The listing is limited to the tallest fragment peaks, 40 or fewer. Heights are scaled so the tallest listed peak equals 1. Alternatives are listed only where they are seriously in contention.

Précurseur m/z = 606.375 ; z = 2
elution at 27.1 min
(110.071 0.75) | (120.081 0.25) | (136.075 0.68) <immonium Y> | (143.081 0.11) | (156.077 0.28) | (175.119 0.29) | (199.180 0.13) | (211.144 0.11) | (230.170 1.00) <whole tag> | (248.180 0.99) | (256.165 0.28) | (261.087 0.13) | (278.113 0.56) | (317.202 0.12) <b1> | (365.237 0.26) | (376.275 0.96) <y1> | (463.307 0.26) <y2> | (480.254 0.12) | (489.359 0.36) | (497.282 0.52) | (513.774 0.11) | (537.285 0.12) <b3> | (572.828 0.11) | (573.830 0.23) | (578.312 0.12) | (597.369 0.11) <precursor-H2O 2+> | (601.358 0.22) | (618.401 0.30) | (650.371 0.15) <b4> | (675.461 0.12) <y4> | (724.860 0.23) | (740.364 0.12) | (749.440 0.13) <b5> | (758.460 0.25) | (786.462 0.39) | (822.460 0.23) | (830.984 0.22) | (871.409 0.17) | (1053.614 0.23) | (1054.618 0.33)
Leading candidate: (+229.16)-SGYLVSK(+229.16)
Confidence in the match: very high, 98%
Could also be: n/a
Molecular formula: C50[13C]8H96N10[15N]2O15; Monoisotopic mass: 1210.7327 Da; Intensity explained: 30%; Bonds covered: 5 of 6; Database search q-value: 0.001; Protein's organism: Oceanidesulfovibrio marinus; Specificity: one end was not made by the enzyme

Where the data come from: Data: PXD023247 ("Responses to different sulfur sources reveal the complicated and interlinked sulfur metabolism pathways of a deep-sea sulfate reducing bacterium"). The sample under study is from Oceanidesulfovibrio marinus. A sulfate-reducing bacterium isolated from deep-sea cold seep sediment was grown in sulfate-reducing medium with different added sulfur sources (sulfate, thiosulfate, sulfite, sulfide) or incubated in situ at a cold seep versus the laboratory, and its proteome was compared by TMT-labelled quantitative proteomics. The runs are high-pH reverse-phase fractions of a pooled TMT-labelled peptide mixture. Conditions of this sample: run type: fraction series; strain: CS1; material: cells. Peptides were generated by digestion with trypsin. Acquisition: HCD on Q Exactive Plus.